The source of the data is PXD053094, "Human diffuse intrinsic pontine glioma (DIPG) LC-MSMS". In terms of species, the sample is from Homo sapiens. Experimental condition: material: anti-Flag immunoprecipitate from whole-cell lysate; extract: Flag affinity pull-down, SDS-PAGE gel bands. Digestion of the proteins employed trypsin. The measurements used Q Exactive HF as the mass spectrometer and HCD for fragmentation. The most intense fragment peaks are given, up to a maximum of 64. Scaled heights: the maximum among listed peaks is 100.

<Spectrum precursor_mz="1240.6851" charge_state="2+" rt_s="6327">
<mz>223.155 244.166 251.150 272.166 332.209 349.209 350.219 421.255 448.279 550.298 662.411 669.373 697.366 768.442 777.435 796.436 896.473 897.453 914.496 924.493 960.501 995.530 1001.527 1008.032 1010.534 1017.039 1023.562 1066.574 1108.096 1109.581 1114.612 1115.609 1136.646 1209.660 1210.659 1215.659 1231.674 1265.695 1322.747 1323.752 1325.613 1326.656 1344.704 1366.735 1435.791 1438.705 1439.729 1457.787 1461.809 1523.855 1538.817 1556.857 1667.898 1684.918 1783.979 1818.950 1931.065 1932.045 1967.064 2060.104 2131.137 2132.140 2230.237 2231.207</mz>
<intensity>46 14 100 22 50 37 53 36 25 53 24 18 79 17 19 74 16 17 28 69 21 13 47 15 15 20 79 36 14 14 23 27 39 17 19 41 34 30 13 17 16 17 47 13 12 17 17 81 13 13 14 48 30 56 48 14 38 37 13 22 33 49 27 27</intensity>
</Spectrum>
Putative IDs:
1) HLVAEFVQVLETLSHDTLVTTK, probability 0.99
PTMs: none
Elemental formula: C112H182N28O35
Monoisotopic mass: 2479.3322 Da
Mass error: +9.4 ppm
Bonds covered: 18 of 21
Protein match: CCAAT/enhancer-binding protein zeta (CEBPZ, Q03701)
Residues: 341-362
What each peak is:
a2	223.155
b2	251.150
b3-H2O	332.209
y3	349.209
b3	350.219
b4	421.255
y4	448.279
b5	550.298
y6	662.411
a6	669.373
b6	697.366
a7	768.442
y7	777.435
b7	796.436
y8	914.496
b8	924.493
b17++	960.501
y9	1001.527
b18-H2O++	1008.032
b18++	1017.039
b9	1023.562
b19++	1066.574
b20-H2O++	1108.096
y10	1114.612
y20++	1115.609
b10	1136.646
y11	1215.659
prec-H2O++	1231.674
b11	1265.695
y12	1344.704
b12	1366.735
y13	1457.787
b13-H2O	1461.809
y14	1556.857
y15-NH3	1667.898
y15	1684.918
y16	1783.979
b16	1818.950
y17	1931.065
y18	2060.104
y19	2131.137
b19	2132.140